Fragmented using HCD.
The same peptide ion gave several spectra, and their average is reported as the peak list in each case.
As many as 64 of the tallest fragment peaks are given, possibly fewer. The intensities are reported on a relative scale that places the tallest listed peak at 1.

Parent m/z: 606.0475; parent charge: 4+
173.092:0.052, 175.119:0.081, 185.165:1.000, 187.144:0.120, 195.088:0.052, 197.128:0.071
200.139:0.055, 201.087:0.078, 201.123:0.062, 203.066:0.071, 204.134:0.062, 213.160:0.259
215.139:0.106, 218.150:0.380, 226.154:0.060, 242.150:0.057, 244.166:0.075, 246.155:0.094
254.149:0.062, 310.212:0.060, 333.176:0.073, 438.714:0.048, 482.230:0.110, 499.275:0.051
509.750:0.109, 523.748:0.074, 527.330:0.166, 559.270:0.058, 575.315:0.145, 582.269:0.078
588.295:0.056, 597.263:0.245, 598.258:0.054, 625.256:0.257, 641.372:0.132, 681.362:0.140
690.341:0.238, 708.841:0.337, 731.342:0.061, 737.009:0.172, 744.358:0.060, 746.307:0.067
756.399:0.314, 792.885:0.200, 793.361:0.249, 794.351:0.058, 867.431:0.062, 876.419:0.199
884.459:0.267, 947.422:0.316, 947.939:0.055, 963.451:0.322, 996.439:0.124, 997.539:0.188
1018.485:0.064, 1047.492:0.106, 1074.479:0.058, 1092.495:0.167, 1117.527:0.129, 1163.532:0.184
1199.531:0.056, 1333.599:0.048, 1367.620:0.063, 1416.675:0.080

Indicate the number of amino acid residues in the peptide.
23 residues.

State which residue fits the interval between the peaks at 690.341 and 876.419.
For a gap of 186.078, the match is tryptophan (W), with residue mass 186.079.

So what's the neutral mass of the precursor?
With 1.00728 as the proton mass, (m/z − 1.00728) × 4 = 2420.161 Da.

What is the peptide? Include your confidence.
1. LVSDLDGHPAPGVAESWDNKDAK: firm, 99%

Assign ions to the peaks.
[(218.15, "y2"), (333.18, "y3"), (575.32, "y5"), (690.34, "y6"), (876.42, "y7"), (438.71, "y7++"), (963.45, "y8"), (482.23, "y8++"), (1092.50, "y9"), (1163.53, "y10"), (582.27, "y10++"), (1416.68, "y13"), (708.84, "y13++"), (744.36, "y14++"), (792.89, "y15++"), (737.01, "y21+++"), (213.16, "b2"), (200.14, "y2-H2O"), (201.12, "y2-NH3"), (1074.48, "y9-H2O"), (185.17, "a2"), (173.09, "int AE-CO"), (195.09, "int GH"), (201.09, "int AE"), (203.07, "int SD"), (254.15, "int PGV")]

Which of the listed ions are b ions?
b2.

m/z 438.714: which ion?
m/z 438.714 is due to y7++, that is, the last 7 residues (WDNKDAK), charge 2+.

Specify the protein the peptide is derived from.
Periplasmic oligopeptide-binding protein OppA (oppA, P23843), residues 74 to 96.